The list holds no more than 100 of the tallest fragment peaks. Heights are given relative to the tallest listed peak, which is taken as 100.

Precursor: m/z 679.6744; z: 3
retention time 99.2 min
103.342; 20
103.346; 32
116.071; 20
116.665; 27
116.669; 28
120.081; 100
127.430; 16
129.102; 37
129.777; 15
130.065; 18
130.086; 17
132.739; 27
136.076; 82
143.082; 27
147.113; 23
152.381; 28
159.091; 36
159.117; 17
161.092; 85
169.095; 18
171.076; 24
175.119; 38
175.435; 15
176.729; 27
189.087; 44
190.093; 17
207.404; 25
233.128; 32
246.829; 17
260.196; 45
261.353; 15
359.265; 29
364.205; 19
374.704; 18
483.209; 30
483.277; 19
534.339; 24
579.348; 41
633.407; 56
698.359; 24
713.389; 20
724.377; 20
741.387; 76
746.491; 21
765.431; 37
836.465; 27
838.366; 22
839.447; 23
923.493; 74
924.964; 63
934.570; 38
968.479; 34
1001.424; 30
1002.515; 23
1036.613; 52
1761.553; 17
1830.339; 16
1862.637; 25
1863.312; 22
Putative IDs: {"TSGN(deam)GRYTYLSAWGYVLK": "90%"}
Modified residues: deamidation on N4
Molecular formula: C94H137N23O28
Calculated monoisotopic mass: 2036.0003 Da
Explained intensity: 41%
Measured neutral mass: 2036.001 Da
Residues whose order the peaks leave open: G3-T8, G14-Y15
Assigned peaks:
- y1, 147.113
- y2, 260.196
- y3, 359.265
- y5, 579.348
- y6, 765.431
- y7, 836.465
- y8, 923.493
- y16 2+, 924.964
- y17 2+, 968.479
- b2, 189.087
- b8, 838.366
- b9, 1001.424
- y1-H2O, 129.102
- y1-NH3, 130.086
- y6-NH3 2+, 374.704
- b2-H2O, 171.076
- a2, 161.092
- immonium Y, 136.076
- immonium W, 159.091

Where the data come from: Proteins were proteolysed with trypsin. Spectra were acquired on Q Exactive HF.